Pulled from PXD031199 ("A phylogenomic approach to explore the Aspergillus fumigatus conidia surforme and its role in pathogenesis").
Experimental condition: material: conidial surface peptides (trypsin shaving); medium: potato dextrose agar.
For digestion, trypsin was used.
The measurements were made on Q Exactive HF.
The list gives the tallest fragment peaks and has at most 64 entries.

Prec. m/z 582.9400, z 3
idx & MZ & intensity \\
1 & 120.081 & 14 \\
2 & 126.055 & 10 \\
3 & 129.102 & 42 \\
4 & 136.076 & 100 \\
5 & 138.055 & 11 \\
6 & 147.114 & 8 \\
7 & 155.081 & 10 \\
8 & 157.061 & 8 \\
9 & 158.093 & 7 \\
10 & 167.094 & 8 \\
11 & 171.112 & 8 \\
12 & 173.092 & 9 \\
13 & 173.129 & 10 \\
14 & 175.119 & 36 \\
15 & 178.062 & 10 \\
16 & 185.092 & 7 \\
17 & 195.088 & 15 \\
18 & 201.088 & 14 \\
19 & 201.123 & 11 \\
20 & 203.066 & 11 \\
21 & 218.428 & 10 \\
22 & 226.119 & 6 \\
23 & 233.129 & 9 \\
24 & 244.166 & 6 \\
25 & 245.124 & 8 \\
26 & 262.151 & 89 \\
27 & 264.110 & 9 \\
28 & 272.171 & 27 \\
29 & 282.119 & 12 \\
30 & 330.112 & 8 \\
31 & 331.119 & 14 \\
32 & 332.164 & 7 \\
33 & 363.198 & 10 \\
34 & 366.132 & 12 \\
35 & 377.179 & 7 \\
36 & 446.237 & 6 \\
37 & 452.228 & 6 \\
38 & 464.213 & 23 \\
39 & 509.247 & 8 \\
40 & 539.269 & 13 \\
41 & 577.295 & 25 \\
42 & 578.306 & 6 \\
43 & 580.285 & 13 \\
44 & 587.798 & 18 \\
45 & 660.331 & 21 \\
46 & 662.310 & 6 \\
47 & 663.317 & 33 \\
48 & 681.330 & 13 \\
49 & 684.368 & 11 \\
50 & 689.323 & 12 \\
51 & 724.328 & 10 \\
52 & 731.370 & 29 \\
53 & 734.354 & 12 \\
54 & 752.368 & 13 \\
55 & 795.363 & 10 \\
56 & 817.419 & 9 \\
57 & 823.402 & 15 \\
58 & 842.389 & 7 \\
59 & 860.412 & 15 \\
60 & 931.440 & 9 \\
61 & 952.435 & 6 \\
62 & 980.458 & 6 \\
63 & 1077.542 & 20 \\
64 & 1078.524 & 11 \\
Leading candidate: GHSLGGATAAEAM[+15.9949]LSDSR
ID confidence: 99%
PTMs: oxidation on M13
Explained intensity: 47%
Cleavages seen: 15 of 17
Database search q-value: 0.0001
Termini: one end was not made by the enzyme
Ions assigned: y2 at 262.151; y1 at 175.119; b8-H2O at 663.317; y7-CH4SO at 731.370; y5 at 577.295; y4 at 464.213; y6-CH4SO at 660.331; y8-CH4SO at 860.412; b2 at 195.088; b10 at 823.402; b8 at 681.330; b7 at 580.285; b9 at 752.368; b3 at 282.119; b9-H2O at 734.354; y7 at 795.363; y6 at 724.328; b3-H2O at 264.110; a2 at 167.094; y2-NH3 at 245.124; b6 at 509.247; y3 at 377.179; y1-NH3 at 158.093; b8-H2O^2+ at 332.164; b11 at 952.435; b5 at 452.228